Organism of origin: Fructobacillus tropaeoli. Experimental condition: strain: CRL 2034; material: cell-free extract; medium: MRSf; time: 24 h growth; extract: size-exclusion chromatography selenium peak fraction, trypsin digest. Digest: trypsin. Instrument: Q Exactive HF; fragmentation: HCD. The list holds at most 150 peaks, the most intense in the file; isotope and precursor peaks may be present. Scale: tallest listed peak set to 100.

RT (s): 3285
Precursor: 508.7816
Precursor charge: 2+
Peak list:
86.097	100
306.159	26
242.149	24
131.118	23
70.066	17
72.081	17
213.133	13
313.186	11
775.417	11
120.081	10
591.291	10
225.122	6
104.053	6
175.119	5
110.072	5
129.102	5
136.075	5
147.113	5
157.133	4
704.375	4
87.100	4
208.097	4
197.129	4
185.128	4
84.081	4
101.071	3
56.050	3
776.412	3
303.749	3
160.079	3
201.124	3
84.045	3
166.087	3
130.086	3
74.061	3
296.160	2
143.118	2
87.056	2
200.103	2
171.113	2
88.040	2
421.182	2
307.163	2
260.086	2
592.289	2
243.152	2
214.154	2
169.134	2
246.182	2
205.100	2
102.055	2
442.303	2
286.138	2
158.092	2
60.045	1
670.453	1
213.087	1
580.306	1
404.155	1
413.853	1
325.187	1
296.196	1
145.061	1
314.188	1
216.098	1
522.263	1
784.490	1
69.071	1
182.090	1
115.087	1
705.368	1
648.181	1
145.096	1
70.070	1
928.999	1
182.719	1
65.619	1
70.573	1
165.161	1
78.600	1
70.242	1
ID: LQALGLDMR
Confidence: very high, 99%
Not ruled out: none
Modifications: none
Formula: C43H77N13O13S
Calculated mass: 1015.5485 Da
Mass error: +0.2 ppm
Explained intensity: 58%
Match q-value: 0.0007
Organism: Fructobacillus tropaeoli
Peptide ends: one end was not made by the enzyme
Explained peaks: 175.12 = y1, 306.16 = y2, 421.18 = y3, 591.29 = y5, 704.38 = y6, 775.42 = y7, 242.15 = b2, 313.19 = b3, 158.09 = y1-NH3, 404.16 = y3-NH3, 225.12 = b2-NH3, 296.16 = b3-NH3, 214.15 = a2, 143.12 = int LG-CO, 157.13 = int AL-CO, 171.11 = int LG, 185.13 = int AL, 200.10 = int QA, 286.14 = int GLD, 84.05 = immonium Q-NH3, 86.10 = immonium L/I, 88.04 = immonium D, 101.07 = immonium Q, 104.05 = immonium M, 87.10 = immonium L/I isotope, 243.15 = b2 isotope, 307.16 = y2 isotope, 314.19 = b3 isotope, 592.29 = y5 isotope